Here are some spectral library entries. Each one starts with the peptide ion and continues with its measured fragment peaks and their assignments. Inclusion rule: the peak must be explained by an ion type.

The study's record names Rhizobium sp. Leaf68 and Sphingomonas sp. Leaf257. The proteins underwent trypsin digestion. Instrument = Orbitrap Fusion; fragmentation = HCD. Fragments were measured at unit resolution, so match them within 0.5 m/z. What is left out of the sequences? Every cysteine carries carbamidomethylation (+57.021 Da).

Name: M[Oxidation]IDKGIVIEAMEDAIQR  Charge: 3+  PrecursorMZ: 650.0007
<pre>
mass 120.0 | rel_int 0.40 | ann a1
mass 175.1 | rel_int 0.50 | ann y1
mass 261.1 | rel_int 0.16 | ann b2
mass 416.3 | rel_int 0.39 | ann y3
mass 487.3 | rel_int 0.28 | ann y4
mass 508.2 | rel_int 0.49 | ann b9 2+
mass 544.0 | rel_int 0.37 | ann b10 2+
mass 561.2 | rel_int 0.22 | ann b5
mass 602.4 | rel_int 0.69 | ann y5
mass 603.3 | rel_int 0.29 | ann y5 isotope
mass 644.0 | rel_int 0.55 | ann parent-H2O 3+
mass 674.4 | rel_int 0.50 | ann b6
mass 713.3 | rel_int 0.27 | ann y6-H2O
mass 731.4 | rel_int 1.00 | ann y6
mass 732.4 | rel_int 0.29 | ann y6 isotope
mass 773.5 | rel_int 0.53 | ann b7
mass 823.4 | rel_int 0.15 | ann b15 2+
mass 862.4 | rel_int 0.60 | ann y7
mass 863.4 | rel_int 0.30 | ann y7 isotope
mass 933.4 | rel_int 0.45 | ann y8
mass 934.5 | rel_int 0.16 | ann y8 isotope
</pre>
Chance of being right: 0.99

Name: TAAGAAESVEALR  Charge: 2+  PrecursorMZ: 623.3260
<pre>
mass 145.1 | rel_int 0.68 | ann a2
mass 155.0 | rel_int 0.11 | ann b2-H2O
mass 158.1 | rel_int 0.03 | ann y1-NH3
mass 173.1 | rel_int 0.87 | ann b2
mass 175.1 | rel_int 0.20 | ann y1
mass 226.1 | rel_int 0.11 | ann b3-H2O
mass 244.1 | rel_int 0.22 | ann b3
mass 271.2 | rel_int 0.15 | ann y2-NH3
mass 283.1 | rel_int 0.19 | ann b4-H2O
mass 288.2 | rel_int 0.09 | ann y2
mass 301.1 | rel_int 0.18 | ann b4
mass 344.2 | rel_int 0.11 | ann a5
mass 354.2 | rel_int 0.31 | ann b5-H2O
mass 359.2 | rel_int 0.20 | ann y3
mass 372.2 | rel_int 0.19 | ann b5
mass 425.2 | rel_int 0.14 | ann b6-H2O
mass 426.2 | rel_int 0.03 | ann b6-H2O isotope
mass 443.3 | rel_int 0.06 | ann b6
mass 488.3 | rel_int 0.31 | ann y4
mass 489.3 | rel_int 0.03 | ann y4 isotope
mass 554.3 | rel_int 0.06 | ann b7-H2O
mass 587.4 | rel_int 0.23 | ann y5
mass 588.3 | rel_int 0.10 | ann y5 isotope
mass 614.5 | rel_int 0.09 | ann parent-H2O 2+
mass 659.3 | rel_int 0.06 | ann b8
mass 674.4 | rel_int 0.74 | ann y6
mass 675.4 | rel_int 0.14 | ann y6 isotope
mass 785.4 | rel_int 0.08 | ann y7-H2O
mass 803.5 | rel_int 0.85 | ann y7
mass 804.4 | rel_int 0.16 | ann y7 isotope
mass 856.5 | rel_int 0.03 | ann y8-H2O
mass 874.5 | rel_int 1.00 | ann y8
mass 875.5 | rel_int 0.24 | ann y8 isotope
mass 945.6 | rel_int 0.24 | ann y9
mass 946.5 | rel_int 0.05 | ann y9 isotope
mass 1002.6 | rel_int 0.64 | ann y10
mass 1003.6 | rel_int 0.12 | ann y10 isotope
mass 1073.6 | rel_int 0.36 | ann y11
mass 1074.6 | rel_int 0.09 | ann y11 isotope
</pre>
Chance of being right: 0.99